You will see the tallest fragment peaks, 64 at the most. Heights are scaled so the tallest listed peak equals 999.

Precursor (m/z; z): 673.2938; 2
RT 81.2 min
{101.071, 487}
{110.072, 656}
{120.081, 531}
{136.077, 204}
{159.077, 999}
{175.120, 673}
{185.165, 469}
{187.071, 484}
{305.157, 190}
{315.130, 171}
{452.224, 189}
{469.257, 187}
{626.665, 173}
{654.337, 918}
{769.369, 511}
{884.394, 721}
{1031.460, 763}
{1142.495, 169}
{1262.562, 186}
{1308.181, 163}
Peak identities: 175.120: y1; 469.257: y3; 654.337: y5; 769.369: y6; 884.394: y7; 1031.460: y8; 187.071: b2; 315.130: b3; 1142.495: y9-NH3; 159.077: a2; 101.071: imm Q; 120.081: imm F
Ranked matches:
1. DAQFDDGQFFR, confident, 99%
Chemical formula: C60H80N16O20; Monoisotopic mass: 1344.5735 Da; Error: -0.3 ppm; Bonds covered: 7 of 10; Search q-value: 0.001; Observed mass: 1344.573 Da; Order not fixed by the main ion series: D1-A2, G7-Q8

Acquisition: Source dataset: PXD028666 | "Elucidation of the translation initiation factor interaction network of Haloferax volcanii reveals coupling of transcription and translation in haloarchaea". Species of origin: Haloferax volcanii. Experimental condition: material: cytoplasmic extract, nickel affinity eluate; extract: His6-tag co-affinity isolation, tryptic digest. The proteins had been digested by trypsin. Fragmentation: HCD; instrument: LTQ Orbitrap Velos.